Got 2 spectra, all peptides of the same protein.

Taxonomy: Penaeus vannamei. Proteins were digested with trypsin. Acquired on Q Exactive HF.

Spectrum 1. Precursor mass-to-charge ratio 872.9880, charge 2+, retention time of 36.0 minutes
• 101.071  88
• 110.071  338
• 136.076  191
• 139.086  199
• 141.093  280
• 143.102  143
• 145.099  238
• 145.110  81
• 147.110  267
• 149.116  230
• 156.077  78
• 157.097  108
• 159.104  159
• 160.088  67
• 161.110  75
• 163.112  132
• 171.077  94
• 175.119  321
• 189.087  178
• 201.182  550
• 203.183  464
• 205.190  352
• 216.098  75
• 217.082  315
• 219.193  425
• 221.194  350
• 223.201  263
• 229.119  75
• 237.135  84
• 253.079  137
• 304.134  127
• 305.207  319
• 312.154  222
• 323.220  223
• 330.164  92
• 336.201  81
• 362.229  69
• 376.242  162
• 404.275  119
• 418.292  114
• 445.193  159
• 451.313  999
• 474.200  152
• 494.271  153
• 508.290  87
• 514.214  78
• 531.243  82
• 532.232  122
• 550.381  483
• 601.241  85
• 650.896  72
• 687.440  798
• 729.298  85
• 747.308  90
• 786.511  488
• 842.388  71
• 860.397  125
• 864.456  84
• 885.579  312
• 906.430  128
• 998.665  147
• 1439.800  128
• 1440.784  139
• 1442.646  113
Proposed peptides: {"DTLDSSQLVVHVK(itraq8)": "99%"}
Annotation: y_1 at 451.31 | y_2 at 550.38 | y_3 at 687.44 | y_4 at 786.51 | y_5 at 885.58 | y_6 at 998.67 | y_9++ at 650.90 | b_2 at 217.08 | b_3 at 330.16 | b_4 at 445.19 | b_5 at 532.23 | b_7 at 747.31 | b_8 at 860.40 | b_3-H2O at 312.15 | b_5-H2O at 514.21 | b_6-H2O at 601.24 | b_7-H2O at 729.30 | b_8-H2O at 842.39 | a_2 at 189.09 | SQ internal at 216.10 | LD internal at 229.12 | VH internal at 237.14 | VVH internal at 336.20 | Q immonium at 101.07 | H immonium at 110.07

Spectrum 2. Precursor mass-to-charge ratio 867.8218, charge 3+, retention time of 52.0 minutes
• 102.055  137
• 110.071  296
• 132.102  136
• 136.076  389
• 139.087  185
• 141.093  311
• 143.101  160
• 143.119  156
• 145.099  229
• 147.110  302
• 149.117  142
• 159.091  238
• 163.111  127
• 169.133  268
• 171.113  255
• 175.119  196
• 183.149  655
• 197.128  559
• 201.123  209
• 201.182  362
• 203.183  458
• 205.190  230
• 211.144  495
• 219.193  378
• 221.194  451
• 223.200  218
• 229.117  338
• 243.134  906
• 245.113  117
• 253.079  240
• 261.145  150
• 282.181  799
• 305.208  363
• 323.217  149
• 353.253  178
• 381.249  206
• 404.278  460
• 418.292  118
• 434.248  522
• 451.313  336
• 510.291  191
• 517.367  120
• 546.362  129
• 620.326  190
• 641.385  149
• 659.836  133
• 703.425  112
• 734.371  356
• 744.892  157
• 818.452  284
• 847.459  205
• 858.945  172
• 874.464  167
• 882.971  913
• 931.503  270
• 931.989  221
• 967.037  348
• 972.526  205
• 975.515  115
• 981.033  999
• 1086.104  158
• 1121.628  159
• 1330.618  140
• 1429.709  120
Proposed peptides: {"(itraq8)-EWNLQNNK(itraq8)EPVPIAVEI": "99%"}
Annotation: y_1 at 132.10 | y_2 at 261.15 | y_6 at 641.39 | b_1 at 434.25 | b_2 at 620.33 | b_3 at 734.37 | b_4 at 847.46 | b_5 at 975.52 | b_8++ at 818.45 | b_9++ at 882.97 | b_10++ at 931.50 | b_11++ at 981.03 | b_13++ at 1086.10 | b_14++ at 1121.63 | y_2-H2O at 243.13 | b_9-NH3++ at 874.46 | b_11-NH3++ at 972.53 | PIA internal at 282.18 | VPIA internal at 381.25 | PIAVE internal at 510.29 | E immonium at 102.06 | W immonium at 159.09

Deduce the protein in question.
Uncharacterized protein (C7M84_003471, A0A423TMY5).

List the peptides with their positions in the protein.
EWNLQNNKEPVPIAVEI (300-316), DTLDSSQLVVHVK (652-664).

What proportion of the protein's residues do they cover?
30 of 735 residues (4%).